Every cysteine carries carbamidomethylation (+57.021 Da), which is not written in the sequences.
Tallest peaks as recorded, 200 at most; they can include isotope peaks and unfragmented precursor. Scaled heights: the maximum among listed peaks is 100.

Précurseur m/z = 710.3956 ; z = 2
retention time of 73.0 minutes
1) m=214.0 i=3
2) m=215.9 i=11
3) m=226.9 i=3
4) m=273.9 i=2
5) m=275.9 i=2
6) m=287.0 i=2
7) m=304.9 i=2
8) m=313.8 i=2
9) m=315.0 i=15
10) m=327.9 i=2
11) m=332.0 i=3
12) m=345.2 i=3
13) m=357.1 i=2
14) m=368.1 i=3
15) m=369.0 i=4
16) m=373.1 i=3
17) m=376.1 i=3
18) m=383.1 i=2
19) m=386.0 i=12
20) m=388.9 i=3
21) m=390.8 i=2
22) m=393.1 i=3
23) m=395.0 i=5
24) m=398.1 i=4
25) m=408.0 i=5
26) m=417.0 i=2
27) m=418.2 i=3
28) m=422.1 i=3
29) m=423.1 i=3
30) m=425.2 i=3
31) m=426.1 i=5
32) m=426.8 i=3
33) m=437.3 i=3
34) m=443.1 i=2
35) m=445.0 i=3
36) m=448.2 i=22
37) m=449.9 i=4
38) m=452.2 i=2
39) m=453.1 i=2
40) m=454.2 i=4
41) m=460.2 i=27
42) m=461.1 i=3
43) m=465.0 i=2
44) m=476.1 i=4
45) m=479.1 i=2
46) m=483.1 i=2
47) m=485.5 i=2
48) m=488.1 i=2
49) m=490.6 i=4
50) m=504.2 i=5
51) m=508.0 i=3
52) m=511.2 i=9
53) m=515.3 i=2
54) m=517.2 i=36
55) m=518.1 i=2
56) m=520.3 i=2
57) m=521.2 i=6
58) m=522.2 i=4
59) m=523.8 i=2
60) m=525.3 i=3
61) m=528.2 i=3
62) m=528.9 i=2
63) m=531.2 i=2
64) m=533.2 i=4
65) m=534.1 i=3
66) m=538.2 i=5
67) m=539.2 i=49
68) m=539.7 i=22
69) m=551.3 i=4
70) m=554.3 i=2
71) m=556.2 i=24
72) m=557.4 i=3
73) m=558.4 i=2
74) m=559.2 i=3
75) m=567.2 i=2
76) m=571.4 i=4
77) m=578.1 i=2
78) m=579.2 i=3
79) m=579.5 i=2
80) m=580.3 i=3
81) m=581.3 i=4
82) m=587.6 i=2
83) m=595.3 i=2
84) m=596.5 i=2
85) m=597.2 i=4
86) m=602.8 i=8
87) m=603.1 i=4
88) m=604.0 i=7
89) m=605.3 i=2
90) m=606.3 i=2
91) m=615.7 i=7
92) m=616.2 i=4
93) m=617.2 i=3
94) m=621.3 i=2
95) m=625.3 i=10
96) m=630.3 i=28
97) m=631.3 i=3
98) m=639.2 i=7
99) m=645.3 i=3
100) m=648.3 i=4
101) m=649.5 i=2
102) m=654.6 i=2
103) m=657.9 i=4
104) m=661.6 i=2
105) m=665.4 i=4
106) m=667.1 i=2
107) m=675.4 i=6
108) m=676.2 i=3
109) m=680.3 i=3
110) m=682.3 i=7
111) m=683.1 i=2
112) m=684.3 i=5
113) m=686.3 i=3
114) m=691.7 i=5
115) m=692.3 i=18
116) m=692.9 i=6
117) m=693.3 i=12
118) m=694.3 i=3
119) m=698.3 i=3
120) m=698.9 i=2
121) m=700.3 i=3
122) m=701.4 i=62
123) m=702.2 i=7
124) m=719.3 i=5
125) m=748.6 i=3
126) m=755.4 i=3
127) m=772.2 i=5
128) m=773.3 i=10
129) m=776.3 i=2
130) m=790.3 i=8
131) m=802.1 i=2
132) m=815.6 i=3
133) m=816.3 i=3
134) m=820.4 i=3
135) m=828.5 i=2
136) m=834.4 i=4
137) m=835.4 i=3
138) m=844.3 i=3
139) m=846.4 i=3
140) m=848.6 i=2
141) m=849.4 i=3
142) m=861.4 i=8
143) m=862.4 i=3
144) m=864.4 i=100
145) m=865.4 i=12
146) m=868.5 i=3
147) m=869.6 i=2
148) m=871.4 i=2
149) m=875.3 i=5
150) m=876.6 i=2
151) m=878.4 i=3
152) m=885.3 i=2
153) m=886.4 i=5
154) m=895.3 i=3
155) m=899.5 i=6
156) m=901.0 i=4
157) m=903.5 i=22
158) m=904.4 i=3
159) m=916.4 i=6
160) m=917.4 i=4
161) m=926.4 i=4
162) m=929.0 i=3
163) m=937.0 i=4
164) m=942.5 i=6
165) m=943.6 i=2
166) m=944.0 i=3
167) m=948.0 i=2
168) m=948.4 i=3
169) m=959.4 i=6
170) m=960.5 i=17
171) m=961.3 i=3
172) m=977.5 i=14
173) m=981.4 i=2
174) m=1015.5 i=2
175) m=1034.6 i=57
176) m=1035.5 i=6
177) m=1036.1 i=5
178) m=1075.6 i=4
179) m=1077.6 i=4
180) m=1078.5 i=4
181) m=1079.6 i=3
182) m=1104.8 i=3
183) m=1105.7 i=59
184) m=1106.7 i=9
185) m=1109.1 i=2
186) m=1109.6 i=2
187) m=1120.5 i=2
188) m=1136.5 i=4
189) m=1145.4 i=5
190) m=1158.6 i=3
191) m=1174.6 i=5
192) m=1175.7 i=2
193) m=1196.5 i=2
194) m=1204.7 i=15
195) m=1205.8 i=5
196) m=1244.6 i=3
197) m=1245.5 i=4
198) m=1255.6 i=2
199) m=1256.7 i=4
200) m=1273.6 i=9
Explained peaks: 345.2 is y3+ +VVK | 460.2 is y4+ +D | 517.2 is y5+ +G | 630.3 is y6+ +I | 864.4 is y8+ +YA | 977.5 is y9+ +I | 1034.6 is y10+ +G | 1105.7 is y11+ +A | 1204.7 is y12+ +V | 215.9 is b2+ +TN | 315.0 is b3+ +V | 386.0 is b4+ +A | 556.2 is b6+ +GI | 719.3 is b7+ +Y | 790.3 is b8+ +A | 903.5 is b9+ +I | 960.5 is b10+ +G | 1075.6 is b11+ +D | 1174.6 is b12+ +V | 1273.6 is b13+ +V | 425.2 is b5-H2O+ | 539.2 is b6-NH3+ | 773.3 is b8-NH3+ | 1255.6 is b13-H2O+ | 461.1 is y4+ 13C | 518.1 is y5+ 13C | 557.4 is b6+ 13C | 631.3 is y6+ 13C | 865.4 is y8+ 13C | 904.4 is b9+ 13C | 1035.5 is y10+ 13C | 1106.7 is y11+ 13C | 1175.7 is b12+ 13C | 1205.8 is y12+ 13C
Ranked matches:
  TNVAGIYAIGDVVK (99%)
Modifications: none | Molecular formula: C64H106N16O20 | Precursor error: -0.2 ppm | Explained intensity: 46% | Bonds covered: 12 of 13 | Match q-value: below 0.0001 | Order taken from the database: T1-N2

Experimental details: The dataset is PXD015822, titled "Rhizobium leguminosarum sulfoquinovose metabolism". Species: Rhizobium cf. leguminosarum. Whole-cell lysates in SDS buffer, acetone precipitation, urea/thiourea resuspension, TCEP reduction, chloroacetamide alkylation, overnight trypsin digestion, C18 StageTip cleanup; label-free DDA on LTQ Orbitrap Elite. The digestion used trypsin. Fragmentation: CID; instrument: LTQ Orbitrap Elite. Fragment tolerance: 0.5 m/z.